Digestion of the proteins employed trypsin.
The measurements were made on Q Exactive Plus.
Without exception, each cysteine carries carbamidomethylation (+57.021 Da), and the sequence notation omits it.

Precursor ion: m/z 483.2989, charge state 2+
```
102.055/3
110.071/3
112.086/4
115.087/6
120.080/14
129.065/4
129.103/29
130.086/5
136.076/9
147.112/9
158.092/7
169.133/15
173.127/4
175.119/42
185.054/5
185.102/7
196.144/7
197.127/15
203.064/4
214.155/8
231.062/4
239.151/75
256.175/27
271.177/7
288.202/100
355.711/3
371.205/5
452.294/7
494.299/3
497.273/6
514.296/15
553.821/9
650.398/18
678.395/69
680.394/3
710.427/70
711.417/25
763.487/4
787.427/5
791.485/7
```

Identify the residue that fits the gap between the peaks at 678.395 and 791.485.
Observed difference: 113.090. Matching residue: leucine or isoleucine (L/I). Residue mass: 113.084.

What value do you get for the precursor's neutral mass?
Multiplying (m/z − 1.00728) by 2 gives a neutral mass of 964.583 Da.

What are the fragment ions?
immonium E = 102.055 | immonium R-NH3 = 112.086 | y1-NH3 = 158.092 | int(PV-CO) = 169.133 | y1 = 175.119 | int(PV) = 197.127 | b2-NH3 = 239.151 | b2 = 256.175 | y2-NH3 = 271.177 | y2 = 288.202 | y6(2+) = 355.711 | b4 = 452.294 | y4-NH3 = 497.273 | y4 = 514.296 | a6 = 650.398 | b6 = 678.395 | y6 = 710.427 | b7 = 791.485

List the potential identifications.
VRPVPEIR
Match confidence: 98%